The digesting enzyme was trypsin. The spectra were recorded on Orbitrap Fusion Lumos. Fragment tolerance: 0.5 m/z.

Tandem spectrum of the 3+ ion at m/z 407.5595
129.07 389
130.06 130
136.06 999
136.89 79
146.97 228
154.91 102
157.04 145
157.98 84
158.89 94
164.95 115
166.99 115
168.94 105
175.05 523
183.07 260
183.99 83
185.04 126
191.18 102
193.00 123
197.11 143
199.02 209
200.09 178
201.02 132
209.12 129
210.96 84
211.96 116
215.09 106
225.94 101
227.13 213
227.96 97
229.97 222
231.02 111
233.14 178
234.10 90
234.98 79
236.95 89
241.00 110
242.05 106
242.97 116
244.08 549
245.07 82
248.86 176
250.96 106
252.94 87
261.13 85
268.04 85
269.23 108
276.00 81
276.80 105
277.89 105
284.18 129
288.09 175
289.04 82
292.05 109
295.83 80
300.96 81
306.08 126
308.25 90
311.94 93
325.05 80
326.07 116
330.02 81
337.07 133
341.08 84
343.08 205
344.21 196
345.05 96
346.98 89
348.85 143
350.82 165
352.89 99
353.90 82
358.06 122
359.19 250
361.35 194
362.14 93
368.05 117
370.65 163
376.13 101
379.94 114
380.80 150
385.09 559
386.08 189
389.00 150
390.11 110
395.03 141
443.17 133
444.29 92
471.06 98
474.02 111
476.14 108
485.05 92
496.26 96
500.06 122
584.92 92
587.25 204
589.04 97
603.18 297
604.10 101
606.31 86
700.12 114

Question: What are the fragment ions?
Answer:
175.05 y1 +R
288.09 y2 +L
385.09 y3 +P
587.25 y5 +SD
496.26 y8²⁺ +QIY
229.97 b2 +KT
358.06 b3 +Q
361.35 b6²⁺ +IYS
136.06 immonium Y
386.08 y3 isotope

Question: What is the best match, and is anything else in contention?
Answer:
1. KTQIYSDPLR, 0.99

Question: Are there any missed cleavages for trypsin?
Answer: Cleavage did not occur after K1; the total is 1.

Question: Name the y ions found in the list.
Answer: y1, y2, y3, y5 and y8.

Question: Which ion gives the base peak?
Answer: The peak at m/z 136.06 comes from immonium Y, that is, the immonium ion of tyrosine.